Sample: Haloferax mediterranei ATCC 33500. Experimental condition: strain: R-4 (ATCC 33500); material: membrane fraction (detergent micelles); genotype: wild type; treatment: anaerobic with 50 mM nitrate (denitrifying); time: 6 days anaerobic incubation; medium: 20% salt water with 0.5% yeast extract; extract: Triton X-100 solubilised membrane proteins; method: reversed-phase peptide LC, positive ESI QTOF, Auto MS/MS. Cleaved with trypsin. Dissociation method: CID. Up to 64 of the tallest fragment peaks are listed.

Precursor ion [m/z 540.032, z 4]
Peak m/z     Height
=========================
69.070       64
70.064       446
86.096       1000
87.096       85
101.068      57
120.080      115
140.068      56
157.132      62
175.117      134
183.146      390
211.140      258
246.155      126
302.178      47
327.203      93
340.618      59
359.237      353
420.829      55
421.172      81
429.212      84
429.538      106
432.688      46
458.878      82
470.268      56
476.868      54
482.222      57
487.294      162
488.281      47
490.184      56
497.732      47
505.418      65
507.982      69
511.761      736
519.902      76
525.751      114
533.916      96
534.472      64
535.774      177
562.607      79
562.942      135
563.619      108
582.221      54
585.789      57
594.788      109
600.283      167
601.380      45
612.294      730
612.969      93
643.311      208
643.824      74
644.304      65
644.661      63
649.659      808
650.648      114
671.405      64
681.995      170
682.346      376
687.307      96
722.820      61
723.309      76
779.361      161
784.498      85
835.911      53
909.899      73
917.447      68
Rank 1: LPIFSGSGLPHNDLALQIAR with a calcium ion in place of two protons (+37.947 Da) (unlocalised)
Chance of being right: 90%
Source protein: A-type ATP synthase subunit B (atpB, I3R1D2) | Protein's organism: Haloferax mediterranei | Neutral mass: 2156.099 Da
Interpreted peaks: 86.096 Imm-L/I, 649.659 y_18(3+), 511.761 y_19(4+), 70.064 Imm-P, 183.146 a_2, 359.237 y_3, 211.140 b_2, 643.311 y_11(2+), 535.774 p-NH3(4+), 487.294 y_4, 779.361 b_15(2+), 562.942 y_16(3+), 175.117 y_1, 246.155 y_2, 120.080 Imm-F, 594.788 y_10(2+), 687.307 b_13(2+), 784.498 y_7, 429.212 y_11(3+), 917.447 y_17(2+), 585.789 y_10-H2O(2+), 470.268 y_4-NH3, 835.911 b_16(2+)